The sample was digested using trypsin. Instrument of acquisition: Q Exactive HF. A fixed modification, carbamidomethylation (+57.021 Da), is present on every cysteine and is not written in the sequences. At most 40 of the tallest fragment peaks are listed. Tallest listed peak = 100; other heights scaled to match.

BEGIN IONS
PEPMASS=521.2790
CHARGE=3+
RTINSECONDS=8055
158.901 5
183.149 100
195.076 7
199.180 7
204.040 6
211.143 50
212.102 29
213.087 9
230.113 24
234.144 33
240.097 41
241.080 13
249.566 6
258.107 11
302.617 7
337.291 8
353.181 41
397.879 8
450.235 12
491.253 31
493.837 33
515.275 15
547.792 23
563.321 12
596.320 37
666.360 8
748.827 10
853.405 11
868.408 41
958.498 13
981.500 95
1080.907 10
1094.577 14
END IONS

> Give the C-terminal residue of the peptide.
That is lysine (K).

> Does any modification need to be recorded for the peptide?
Modifications to report: none.

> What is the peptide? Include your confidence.
QELPILSDRFESK
Estimated confidence: almost certain

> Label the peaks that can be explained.
183.149 → int. LP-CO
211.143 → int. LP
230.113 → a_2
234.144 → y_2
240.097 → b_2-H2O
241.080 → b_2-NH3
258.107 → b_2
353.181 → b_3-H2O
397.879 → y_10+++
450.235 → b_4-H2O
491.253 → y_8++
515.275 → precursor-H2O+++
547.792 → y_9++
563.321 → b_5-H2O
596.320 → y_10++
666.360 → y_5
868.408 → y_7
981.500 → y_8
1094.577 → y_9